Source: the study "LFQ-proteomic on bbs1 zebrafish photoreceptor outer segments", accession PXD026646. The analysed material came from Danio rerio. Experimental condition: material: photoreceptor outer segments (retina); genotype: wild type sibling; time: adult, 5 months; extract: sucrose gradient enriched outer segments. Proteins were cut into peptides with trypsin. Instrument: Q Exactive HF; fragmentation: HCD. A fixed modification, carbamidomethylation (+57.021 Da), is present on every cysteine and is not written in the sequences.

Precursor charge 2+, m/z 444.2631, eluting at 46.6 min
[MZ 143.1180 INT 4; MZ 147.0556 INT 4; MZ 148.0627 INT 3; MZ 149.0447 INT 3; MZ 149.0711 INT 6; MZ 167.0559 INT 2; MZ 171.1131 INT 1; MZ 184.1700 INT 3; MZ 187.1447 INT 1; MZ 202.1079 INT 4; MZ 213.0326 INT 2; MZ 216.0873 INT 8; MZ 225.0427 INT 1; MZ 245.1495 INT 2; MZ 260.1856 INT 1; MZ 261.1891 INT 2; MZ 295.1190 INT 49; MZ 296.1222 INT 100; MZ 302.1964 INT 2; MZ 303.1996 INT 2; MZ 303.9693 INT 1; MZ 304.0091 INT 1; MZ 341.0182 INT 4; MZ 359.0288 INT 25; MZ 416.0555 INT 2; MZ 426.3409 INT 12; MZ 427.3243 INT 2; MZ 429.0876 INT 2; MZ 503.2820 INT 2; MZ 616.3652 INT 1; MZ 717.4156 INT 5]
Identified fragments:
m/z 143.1180: a2
m/z 171.1131: b2
m/z 503.2820: y5
m/z 616.3652: y6
m/z 717.4156: y7
Peptide: AVTLELGGK (confidence 0.90)
PTMs: none
Molecular formula: C39H70N10O13
Theoretical neutral mass: 886.5124 Da
Error: -0.8 ppm
Bond coverage: 3 of 8
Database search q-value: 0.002
Source protein: 4-trimethylaminobutyraldehyde dehydrogenase B (aldh9a1b, Q802W2)
Location: 274-282
Species: Danio rerio
Precursor neutral mass: 886.512 Da
Residues the ladder does not order: A1-V2, E5-K9